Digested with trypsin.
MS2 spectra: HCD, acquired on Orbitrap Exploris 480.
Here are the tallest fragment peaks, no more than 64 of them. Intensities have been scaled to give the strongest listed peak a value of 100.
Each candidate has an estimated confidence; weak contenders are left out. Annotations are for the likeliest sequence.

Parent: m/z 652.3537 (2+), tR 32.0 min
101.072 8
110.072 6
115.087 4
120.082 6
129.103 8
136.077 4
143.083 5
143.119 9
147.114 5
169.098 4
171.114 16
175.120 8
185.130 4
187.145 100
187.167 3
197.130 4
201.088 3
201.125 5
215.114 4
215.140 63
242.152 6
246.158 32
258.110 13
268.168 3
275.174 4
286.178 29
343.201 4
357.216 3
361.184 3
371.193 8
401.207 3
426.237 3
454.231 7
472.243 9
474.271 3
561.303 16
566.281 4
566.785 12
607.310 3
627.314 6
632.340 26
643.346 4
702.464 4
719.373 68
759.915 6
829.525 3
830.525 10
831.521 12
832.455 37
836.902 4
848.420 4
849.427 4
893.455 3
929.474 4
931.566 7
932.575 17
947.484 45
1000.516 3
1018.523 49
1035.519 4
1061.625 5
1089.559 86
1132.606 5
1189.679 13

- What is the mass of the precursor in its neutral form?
  Taking the proton mass 1.00728 off the m/z and then multiplying by 2 gives 1302.693 Da.

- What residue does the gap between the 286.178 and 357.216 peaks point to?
  Gap 71.038: alanine (A), residue mass 71.037.

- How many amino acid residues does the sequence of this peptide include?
  13 residues in total.

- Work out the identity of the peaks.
  175.12 (y1 +R), 246.16 (y2 +A), 361.18 (y3 +D), 474.27 (y4 +L), 561.30 (y5 +S), 632.34 (y6 +A), 719.37 (y7 +S), 832.46 (y8 +L), 947.48 (y9 +D), 1018.52 (y10 +A), 1089.56 (y11 +A), 215.14 (b2 +TL), 286.18 (b3 +A), 357.22 (b4 +A), 472.24 (b5 +D), 929.47 (y9-H2O), 1000.52 (y10-H2O), 197.13 (b2-H2O), 268.17 (b3-H2O), 454.23 (b5-H2O), 187.15 (a2), 643.35 (parent-H2O^2), 115.09 (AA-CO internal), 143.08 (AA internal), 185.13 (LA internal), 201.13 (LS internal), 258.11 (AAD internal), 371.19 (LAAD internal)

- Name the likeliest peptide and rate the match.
  TLAADLSASLDAR
Chance of being right: 0.99

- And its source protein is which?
  Uncharacterized protein (C3Y92_19130, A0A4P6HUQ9, Solidesulfovibrio carbinolicus), residues 606 to 618.

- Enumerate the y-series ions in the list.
  y1, y2, y3, y4, y5, y6, y7, y8, y9, y10 and y11.

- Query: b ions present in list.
  b2, b3, b4 and b5.

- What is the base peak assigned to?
  The identity of the m/z 187.145 peak is a2: the first 2 residues (TL), charge 1+, minus CO.